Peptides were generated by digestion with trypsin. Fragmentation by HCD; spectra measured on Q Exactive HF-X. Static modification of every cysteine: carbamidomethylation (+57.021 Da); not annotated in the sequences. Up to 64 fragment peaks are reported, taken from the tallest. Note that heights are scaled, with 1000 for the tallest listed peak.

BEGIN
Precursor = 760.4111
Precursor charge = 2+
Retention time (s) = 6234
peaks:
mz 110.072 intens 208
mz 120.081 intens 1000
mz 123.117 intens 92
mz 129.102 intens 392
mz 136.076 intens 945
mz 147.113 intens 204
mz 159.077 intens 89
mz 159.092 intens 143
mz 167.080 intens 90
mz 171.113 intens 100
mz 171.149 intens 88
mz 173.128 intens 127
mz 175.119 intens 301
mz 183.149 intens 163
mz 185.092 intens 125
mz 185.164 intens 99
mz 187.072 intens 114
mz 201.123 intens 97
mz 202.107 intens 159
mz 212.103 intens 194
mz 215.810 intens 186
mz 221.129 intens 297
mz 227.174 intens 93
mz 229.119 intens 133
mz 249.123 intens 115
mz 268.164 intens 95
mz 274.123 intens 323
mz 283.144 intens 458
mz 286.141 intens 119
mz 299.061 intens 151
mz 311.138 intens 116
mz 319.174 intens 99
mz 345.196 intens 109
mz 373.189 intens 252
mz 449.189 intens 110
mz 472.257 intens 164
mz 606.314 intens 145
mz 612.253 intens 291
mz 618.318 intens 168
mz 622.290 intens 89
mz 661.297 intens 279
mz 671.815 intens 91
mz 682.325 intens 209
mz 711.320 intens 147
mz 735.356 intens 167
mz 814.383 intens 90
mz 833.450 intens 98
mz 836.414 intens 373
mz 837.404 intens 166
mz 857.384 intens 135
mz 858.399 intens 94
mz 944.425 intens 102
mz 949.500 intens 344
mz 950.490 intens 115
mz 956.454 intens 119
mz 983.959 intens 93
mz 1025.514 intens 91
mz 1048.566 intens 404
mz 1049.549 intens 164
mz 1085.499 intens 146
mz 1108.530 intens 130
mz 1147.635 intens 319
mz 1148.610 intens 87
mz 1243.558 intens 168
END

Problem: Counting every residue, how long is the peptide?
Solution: It has 15 residues.

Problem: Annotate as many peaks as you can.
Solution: 175.12 is y1, 274.12 is b3, 345.20 is a4, 373.19 is b4, 472.26 is b5, 606.31 is y6, 735.36 is y7, 836.41 is y8, 949.50 is y9, 1048.57 is y10, 1147.64 is y11

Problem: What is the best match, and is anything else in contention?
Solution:
- AAMVVVLTETGTTAR, probability 0.99

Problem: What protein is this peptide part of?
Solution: Pyruvate kinase (Esi_0349_0012, D7FYR2), residues 402 to 416.

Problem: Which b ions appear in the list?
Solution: b3, b4 and b5.

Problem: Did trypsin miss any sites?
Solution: Missed cleavages: none.